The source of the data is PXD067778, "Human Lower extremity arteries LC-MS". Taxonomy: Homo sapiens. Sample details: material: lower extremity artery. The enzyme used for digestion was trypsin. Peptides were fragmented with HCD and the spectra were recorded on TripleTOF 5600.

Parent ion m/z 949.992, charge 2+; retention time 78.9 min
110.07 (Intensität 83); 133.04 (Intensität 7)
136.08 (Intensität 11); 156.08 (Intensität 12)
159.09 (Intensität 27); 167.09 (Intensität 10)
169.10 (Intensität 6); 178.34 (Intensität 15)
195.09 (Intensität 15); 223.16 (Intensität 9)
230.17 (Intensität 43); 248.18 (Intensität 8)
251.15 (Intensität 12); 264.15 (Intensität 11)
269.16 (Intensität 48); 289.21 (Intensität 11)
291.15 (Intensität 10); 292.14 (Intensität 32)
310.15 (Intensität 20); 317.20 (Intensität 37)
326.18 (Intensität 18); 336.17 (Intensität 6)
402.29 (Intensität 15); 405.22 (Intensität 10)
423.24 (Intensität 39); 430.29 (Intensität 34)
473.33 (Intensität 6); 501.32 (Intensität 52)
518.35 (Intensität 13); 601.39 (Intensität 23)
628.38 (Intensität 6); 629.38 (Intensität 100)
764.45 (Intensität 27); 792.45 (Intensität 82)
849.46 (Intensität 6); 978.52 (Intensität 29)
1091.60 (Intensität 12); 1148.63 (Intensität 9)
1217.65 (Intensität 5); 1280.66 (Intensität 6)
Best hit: [TMT6plex]-SIAQYWLGC[Carbamidomethyl]PAPGHL
P(correct): 0.99
Mods: a TMT 6/10/11-plex tag on the N-terminus and carbamidomethylation on C9; Formula: C85[13C]4H132N21[15N]O22S; Monoisotopic mass: 1897.9712 Da; Intensity explained: 86%; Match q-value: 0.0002; Observed mass: 1897.969 Da; Residues whose order the peaks leave open: C9-A11, H14-L15
Assigned peaks: 269.16 y2+; 326.18 y3+; 423.24 y4+; 317.20 b1+; 430.29 b2+; 501.32 b3+; 629.38 b4+; 792.45 b5+; 978.52 b6+; 1091.60 b7+; 1148.63 b8+; 251.15 y2-H2O+; 405.22 y4-H2O+; 289.21 a1+; 402.29 a2+; 473.33 a3+; 601.39 a4+; 764.45 a5+; 167.09 int GH-CO; 169.10 int PA; 195.09 int GH; 292.14 int PGH; 110.07 immonium H; 133.04 immonium C(cam); 136.08 immonium Y; 159.09 immonium W; 230.17 intact tag